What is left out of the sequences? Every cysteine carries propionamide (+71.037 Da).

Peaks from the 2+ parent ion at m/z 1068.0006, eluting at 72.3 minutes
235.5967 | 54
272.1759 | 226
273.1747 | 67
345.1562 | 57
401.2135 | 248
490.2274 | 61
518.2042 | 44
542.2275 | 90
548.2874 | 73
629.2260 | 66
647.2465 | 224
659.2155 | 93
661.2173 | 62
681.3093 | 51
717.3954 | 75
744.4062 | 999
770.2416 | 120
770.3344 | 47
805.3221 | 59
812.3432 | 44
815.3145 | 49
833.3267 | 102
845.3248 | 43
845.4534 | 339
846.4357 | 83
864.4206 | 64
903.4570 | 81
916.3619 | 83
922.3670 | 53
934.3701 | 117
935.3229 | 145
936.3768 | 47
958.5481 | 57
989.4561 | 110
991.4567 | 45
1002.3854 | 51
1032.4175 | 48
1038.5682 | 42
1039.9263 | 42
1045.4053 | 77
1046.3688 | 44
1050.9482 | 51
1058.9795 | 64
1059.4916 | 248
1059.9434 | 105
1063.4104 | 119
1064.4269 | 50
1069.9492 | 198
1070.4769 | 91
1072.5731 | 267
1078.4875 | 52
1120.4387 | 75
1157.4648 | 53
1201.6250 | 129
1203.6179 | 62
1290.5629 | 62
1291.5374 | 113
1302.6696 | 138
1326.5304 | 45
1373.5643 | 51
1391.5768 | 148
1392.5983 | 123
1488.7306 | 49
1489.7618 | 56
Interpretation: TGQGCEWTEGGITPVFEPR (99%)
Mods: only the fixed ones
Mass error: +3.6 ppm
Bond coverage: 12 of 18
Protein: Sedoheptulokinase (SHPK, Q9UHJ6)
Protein positions: 101-119
Order not shown by the fragments: T1-C5, P14-V15, P18-R19
Fragment annotation:
235.5967 | 54 (unassigned)
272.1759 | 226 (y2)
273.1747 | 67 (unassigned)
345.1562 | 57 (unassigned)
401.2135 | 248 (y3)
490.2274 | 61 (unassigned)
518.2042 | 44 (b5)
542.2275 | 90 (unassigned)
548.2874 | 73 (y4)
629.2260 | 66 (b6-H2O)
647.2465 | 224 (b6)
659.2155 | 93 (unassigned)
661.2173 | 62 (unassigned)
681.3093 | 51 (unassigned)
717.3954 | 75 (unassigned)
744.4062 | 999 (y6)
770.2416 | 120 (unassigned)
770.3344 | 47 (unassigned)
805.3221 | 59 (unassigned)
812.3432 | 44 (unassigned)
815.3145 | 49 (b7-H2O)
833.3267 | 102 (b7)
845.3248 | 43 (unassigned)
845.4534 | 339 (y7)
846.4357 | 83 (unassigned)
864.4206 | 64 (unassigned)
903.4570 | 81 (unassigned)
916.3619 | 83 (b8-H2O)
922.3670 | 53 (unassigned)
934.3701 | 117 (b8)
935.3229 | 145 (unassigned)
936.3768 | 47 (unassigned)
958.5481 | 57 (y8)
989.4561 | 110 (unassigned)
991.4567 | 45 (unassigned)
1002.3854 | 51 (unassigned)
1032.4175 | 48 (unassigned)
1038.5682 | 42 (unassigned)
1039.9263 | 42 (unassigned)
1045.4053 | 77 (b9-H2O)
1046.3688 | 44 (b9-NH3)
1050.9482 | 51 (unassigned)
1058.9795 | 64 (precursor-H2O²⁺)
1059.4916 | 248 (precursor-NH3²⁺)
1059.9434 | 105 (unassigned)
1063.4104 | 119 (b9)
1064.4269 | 50 (unassigned)
1069.9492 | 198 (unassigned)
1070.4769 | 91 (unassigned)
1072.5731 | 267 (y10)
1078.4875 | 52 (unassigned)
1120.4387 | 75 (b10)
1157.4648 | 53 (unassigned)
1201.6250 | 129 (y11)
1203.6179 | 62 (unassigned)
1290.5629 | 62 (b12)
1291.5374 | 113 (unassigned)
1302.6696 | 138 (y12)
1326.5304 | 45 (unassigned)
1373.5643 | 51 (b13-H2O)
1391.5768 | 148 (b13)
1392.5983 | 123 (unassigned)
1488.7306 | 49 (y13)
1489.7618 | 56 (unassigned)

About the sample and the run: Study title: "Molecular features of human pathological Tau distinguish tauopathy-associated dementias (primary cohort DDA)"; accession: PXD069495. Taxonomy: Homo sapiens. Enzyme: trypsin. Tandem mass spectra were obtained on timsTOF Pro.